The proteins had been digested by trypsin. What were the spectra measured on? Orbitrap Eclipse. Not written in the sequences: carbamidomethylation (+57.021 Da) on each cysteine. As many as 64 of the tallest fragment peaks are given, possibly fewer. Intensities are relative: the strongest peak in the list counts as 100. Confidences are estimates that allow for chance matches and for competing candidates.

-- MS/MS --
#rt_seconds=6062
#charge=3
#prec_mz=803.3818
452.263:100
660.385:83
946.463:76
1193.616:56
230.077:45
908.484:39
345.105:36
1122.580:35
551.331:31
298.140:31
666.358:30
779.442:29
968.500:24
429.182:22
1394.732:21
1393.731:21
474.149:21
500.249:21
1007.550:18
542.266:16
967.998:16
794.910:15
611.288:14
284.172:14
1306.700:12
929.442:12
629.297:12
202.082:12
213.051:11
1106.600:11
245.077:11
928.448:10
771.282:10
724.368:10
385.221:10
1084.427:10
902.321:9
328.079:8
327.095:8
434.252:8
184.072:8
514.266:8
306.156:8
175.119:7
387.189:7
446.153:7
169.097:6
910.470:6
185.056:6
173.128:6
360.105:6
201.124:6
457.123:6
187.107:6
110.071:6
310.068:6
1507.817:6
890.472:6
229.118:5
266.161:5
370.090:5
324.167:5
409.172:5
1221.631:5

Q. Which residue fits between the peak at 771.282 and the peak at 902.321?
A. Taking the difference yields 131.039, in agreement with methionine (M), residue mass 131.040.

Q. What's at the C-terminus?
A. K, lysine.

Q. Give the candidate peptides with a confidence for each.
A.
1. NDDEPAEMLSIADVEIDVPAHK - 99%

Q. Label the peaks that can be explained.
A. {"Imm-H": 110.07, "internal PA": 169.10, "internal LS-CO": 173.13, "internal LS": 201.12, "a2": 202.08, "b2-NH3": 213.05, "internal VE": 229.12, "b2": 230.08, "internal DE": 245.08, "y2-H2O": 266.16, "y2": 284.17, "internal EPA": 298.14, "internal PAH": 306.16, "b3-H2O": 327.10, "b3-NH3": 328.08, "b3": 345.11, "internal DDE": 360.11, "internal SIAD": 387.19, "internal PAEM": 429.18, "y4-H2O": 434.25, "a4": 446.15, "y4": 452.26, "b4-NH3": 457.12, "b4": 474.15, "internal PAEML": 542.27, "y5": 551.33, "internal PAEMLS": 629.30, "y6": 666.36, "b7": 771.28, "y7": 779.44, "y8-H2O": 890.47, "b8": 902.32, "y8": 908.48, "y17-H2O^2": 910.47, "y18^2": 968.00, "y18^2 isotope": 968.50, "y9": 1007.55, "b10-H2O": 1084.43, "y10": 1122.58, "y11": 1193.62, "y12": 1306.70, "y13": 1393.73, "y13 isotope": 1394.73}

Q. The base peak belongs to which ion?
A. The ion y4 gives the peak at m/z 452.263; it corresponds to the last 4 residues (PAHK), charge 1+.

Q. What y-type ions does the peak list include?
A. y2, y4, y5, y6, y7, y8, y9, y10, y11, y12, y13 and y18.

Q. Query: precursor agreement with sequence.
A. We calculate m/z 803.3810, so the error is +0.9 ppm.

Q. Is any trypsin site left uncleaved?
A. None were missed.